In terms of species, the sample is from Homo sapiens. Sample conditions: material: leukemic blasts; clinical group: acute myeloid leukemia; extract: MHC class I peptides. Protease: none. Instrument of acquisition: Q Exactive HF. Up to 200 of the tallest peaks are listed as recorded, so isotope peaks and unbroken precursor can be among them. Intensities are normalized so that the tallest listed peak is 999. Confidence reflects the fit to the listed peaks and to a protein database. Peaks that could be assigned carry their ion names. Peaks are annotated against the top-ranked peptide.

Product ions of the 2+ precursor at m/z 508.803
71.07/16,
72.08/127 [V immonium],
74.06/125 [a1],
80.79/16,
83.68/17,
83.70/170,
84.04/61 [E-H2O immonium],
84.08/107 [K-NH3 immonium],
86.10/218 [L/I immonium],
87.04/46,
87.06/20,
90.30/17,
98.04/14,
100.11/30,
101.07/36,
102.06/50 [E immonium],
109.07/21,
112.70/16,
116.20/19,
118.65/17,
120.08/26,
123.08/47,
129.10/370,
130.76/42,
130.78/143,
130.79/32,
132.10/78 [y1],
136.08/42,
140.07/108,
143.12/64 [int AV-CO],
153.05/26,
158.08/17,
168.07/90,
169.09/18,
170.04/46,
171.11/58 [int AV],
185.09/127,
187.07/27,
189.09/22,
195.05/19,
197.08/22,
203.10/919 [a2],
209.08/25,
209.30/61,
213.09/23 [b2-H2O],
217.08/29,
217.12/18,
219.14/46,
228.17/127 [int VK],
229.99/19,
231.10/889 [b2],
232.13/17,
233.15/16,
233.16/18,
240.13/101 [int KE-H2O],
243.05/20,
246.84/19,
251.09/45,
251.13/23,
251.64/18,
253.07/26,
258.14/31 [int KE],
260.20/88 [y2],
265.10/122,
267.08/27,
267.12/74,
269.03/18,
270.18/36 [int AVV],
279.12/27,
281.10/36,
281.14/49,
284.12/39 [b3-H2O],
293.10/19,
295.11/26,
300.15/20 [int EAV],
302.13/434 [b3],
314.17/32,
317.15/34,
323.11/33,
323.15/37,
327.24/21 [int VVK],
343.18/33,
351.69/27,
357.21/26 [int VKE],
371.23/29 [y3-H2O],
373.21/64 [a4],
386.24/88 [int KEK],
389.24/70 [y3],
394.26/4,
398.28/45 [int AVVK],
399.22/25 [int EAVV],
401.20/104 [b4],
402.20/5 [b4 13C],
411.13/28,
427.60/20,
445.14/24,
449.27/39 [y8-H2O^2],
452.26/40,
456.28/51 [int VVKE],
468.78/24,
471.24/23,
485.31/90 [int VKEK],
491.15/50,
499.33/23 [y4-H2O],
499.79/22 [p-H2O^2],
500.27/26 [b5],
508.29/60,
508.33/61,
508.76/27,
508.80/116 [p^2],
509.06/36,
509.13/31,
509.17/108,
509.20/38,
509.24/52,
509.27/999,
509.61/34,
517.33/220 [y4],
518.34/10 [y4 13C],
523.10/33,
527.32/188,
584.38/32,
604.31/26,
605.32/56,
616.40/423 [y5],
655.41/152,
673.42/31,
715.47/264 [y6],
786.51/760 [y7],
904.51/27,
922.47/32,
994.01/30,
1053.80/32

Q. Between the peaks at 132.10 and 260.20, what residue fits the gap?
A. The residue mass of lysine (K) is 128.09, which matches the gap of 128.10.

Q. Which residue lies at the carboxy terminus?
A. Leucine or isoleucine, L/I.

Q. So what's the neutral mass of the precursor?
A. Mass (neutral) 1015.591 Da, computed as (m/z − 1.00728) × 2.

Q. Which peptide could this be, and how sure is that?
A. TEAVVKEKL
Match confidence: confident
Competing matches: none close

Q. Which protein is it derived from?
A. Spectrin beta chain, non-erythrocytic 1 (SPTBN1, Q01082), residues 1347 to 1355.

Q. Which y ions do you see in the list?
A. y1, y2, y3, y4, y5, y6 and y7.

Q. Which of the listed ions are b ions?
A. b2, b3, b4 and b5.